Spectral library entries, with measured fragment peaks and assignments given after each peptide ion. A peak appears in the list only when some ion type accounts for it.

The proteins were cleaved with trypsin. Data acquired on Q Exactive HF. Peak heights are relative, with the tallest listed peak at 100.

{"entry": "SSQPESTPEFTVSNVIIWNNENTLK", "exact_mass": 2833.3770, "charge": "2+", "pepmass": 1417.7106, "peaks": [[2306.160, 13, "y(20)"], [2118.104, 99, "y(18)"], [2101.051, 17, "y(18)-NH3"], [1892.000, 13, "y(16)"], [1744.902, 22, "y(15)"], [1643.864, 17, "y(14)"], [1626.831, 8, "y(14)-NH3"], [1544.808, 48, "y(13)"], [1528.786, 9, "y(13)-NH3 iso1"], [1527.776, 7, "y(13)-NH3"], [1457.770, 17, "y(12)"], [1343.727, 16, "y(11)"], [1272.592, 7, "b(12)-H2O"], [1244.667, 49, "y(10)"], [1131.580, 69, "y(9)"], [1114.555, 8, "y(9)-NH3"], [1018.495, 100, "y(8)"], [1001.474, 12, "y(8)-NH3"], [832.416, 54, "y(7)"], [718.384, 22, "y(6)"], [717.310, 19, "b(7)"], [700.285, 10, "b(7)-NH3"], [699.293, 20, "b(7)-H2O"], [641.276, 9, "int PESTPE"], [604.334, 12, "y(5)"], [574.287, 10, "int PEFTV"], [529.226, 13, "b(5)"], [475.289, 14, "y(4)"], [475.222, 10, "int TPEF"], [415.184, 22, "int PEST"], [374.173, 11, "int PEF"], [361.244, 8, "y(3)"], [355.163, 9, "int QPE"], [314.135, 22, "int PES"], [303.131, 10, "b(3)"], [296.125, 14, "int PES-H2O"], [285.120, 13, "b(3)-H2O"], [227.103, 47, "int PE"], [209.092, 8, "int PE-H2O"], [199.108, 14, "int TP"]]}
Confidence: very strong

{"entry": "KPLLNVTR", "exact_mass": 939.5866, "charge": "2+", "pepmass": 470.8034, "peaks": [[812.501, 46, "y(7)"], [795.476, 2, "y(7)-NH3"], [715.449, 18, "y(6)"], [602.364, 20, "y(5)"], [537.341, 1, "int PLLNV"], [489.280, 8, "y(4)"], [462.292, 9, "p-NH3++"], [461.797, 4, "p-H2O++"], [406.754, 16, "y(7)++"], [375.234, 1, "y(3)"], [339.240, 2, "b(3)"], [324.229, 2, "int PLL"], [321.229, 5, "b(3)-H2O"], [276.168, 1, "y(2)"], [259.140, 2, "y(2)-NH3"], [228.136, 1, "int LN"], [226.155, 4, "b(2)"], [211.145, 9, "int PL"], [209.129, 3, "b(2)-NH3"], [208.145, 2, "b(2)-H2O"], [200.140, 1, "int LN-CO"], [183.150, 13, "int PL-CO"], [175.119, 11, "y(1)"], [158.093, 2, "y(1)-NH3"], [112.088, 2, "imm(R-NH3)"], [101.108, 10, "a(1)"], [87.056, 2, "imm(N)"], [86.097, 25, "imm(L/I)"], [84.082, 100, "imm(K-NH3)"], [74.061, 3, "imm(T)"], [72.082, 9, "imm(V)"], [70.066, 29, "imm(P)"]]}
Confidence: very strong